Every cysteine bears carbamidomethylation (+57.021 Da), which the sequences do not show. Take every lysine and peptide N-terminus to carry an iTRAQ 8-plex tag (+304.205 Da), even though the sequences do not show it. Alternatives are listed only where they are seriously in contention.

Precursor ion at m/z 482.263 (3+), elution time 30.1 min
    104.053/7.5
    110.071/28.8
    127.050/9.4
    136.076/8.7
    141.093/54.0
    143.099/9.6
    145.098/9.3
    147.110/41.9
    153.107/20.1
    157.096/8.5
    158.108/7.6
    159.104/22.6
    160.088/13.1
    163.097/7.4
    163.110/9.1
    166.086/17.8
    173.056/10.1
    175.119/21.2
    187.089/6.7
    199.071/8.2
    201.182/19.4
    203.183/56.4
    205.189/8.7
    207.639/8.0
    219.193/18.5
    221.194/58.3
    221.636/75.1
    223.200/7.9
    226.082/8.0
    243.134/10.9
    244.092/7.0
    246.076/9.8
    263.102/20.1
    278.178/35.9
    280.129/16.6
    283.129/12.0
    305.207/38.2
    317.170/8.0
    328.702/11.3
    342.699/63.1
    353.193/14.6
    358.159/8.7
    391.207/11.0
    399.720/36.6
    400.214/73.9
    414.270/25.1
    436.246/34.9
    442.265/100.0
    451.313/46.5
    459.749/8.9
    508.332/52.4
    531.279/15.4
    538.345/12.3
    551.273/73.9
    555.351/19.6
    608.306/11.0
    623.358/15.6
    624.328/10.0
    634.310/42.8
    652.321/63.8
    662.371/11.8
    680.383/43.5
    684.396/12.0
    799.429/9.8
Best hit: MDTLGDGK [0.90]
Modifications: only the fixed ones
Calculated monoisotopic mass: 1443.7853 Da
Share of listed intensity explained: 28%
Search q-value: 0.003
Protein: Oplophorus-luciferin 2-monooxygenase non-catalytic subunit (C7M84_006062, A0A423TG08)
Protein positions: 333-340
Peak assignments:
    104.053/7.5 "imm M"
    110.071/28.8 "none"
    127.050/9.4 "none"
    136.076/8.7 "none"
    141.093/54.0 "none"
    143.099/9.6 "none"
    145.098/9.3 "none"
    147.110/41.9 "none"
    153.107/20.1 "none"
    157.096/8.5 "none"
    158.108/7.6 "none"
    159.104/22.6 "none"
    160.088/13.1 "none"
    163.097/7.4 "none"
    163.110/9.1 "none"
    166.086/17.8 "none"
    173.056/10.1 "none"
    175.119/21.2 "none"
    187.089/6.7 "none"
    199.071/8.2 "none"
    201.182/19.4 "none"
    203.183/56.4 "none"
    205.189/8.7 "none"
    207.639/8.0 "none"
    219.193/18.5 "none"
    221.194/58.3 "none"
    221.636/75.1 "none"
    223.200/7.9 "none"
    226.082/8.0 "none"
    243.134/10.9 "none"
    244.092/7.0 "none"
    246.076/9.8 "none"
    263.102/20.1 "none"
    278.178/35.9 "none"
    280.129/16.6 "none"
    283.129/12.0 "none"
    305.207/38.2 "tag ion"
    317.170/8.0 "none"
    328.702/11.3 "none"
    342.699/63.1 "none"
    353.193/14.6 "none"
    358.159/8.7 "none"
    391.207/11.0 "none"
    399.720/36.6 "none"
    400.214/73.9 "none"
    414.270/25.1 "none"
    436.246/34.9 "b1"
    442.265/100.0 "none"
    451.313/46.5 "y1"
    459.749/8.9 "none"
    508.332/52.4 "y2"
    531.279/15.4 "none"
    538.345/12.3 "none"
    551.273/73.9 "b2"
    555.351/19.6 "none"
    608.306/11.0 "none"
    623.358/15.6 "y3"
    624.328/10.0 "a3"
    634.310/42.8 "b3-H2O"
    652.321/63.8 "b3"
    662.371/11.8 "y4-H2O"
    680.383/43.5 "y4"
    684.396/12.0 "none"
    799.429/9.8 "none"

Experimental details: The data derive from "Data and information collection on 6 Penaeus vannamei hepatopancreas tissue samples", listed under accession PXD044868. This sample is of Penaeus vannamei origin. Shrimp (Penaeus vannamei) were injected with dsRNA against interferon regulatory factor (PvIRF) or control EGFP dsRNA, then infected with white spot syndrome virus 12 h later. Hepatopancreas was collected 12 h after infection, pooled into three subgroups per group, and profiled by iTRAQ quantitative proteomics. Sample details: material: hepatopancreas; treatment: white spot syndrome virus infection; time: 12 h post infection. The digestion used trypsin. The instrument used was Q Exactive HF.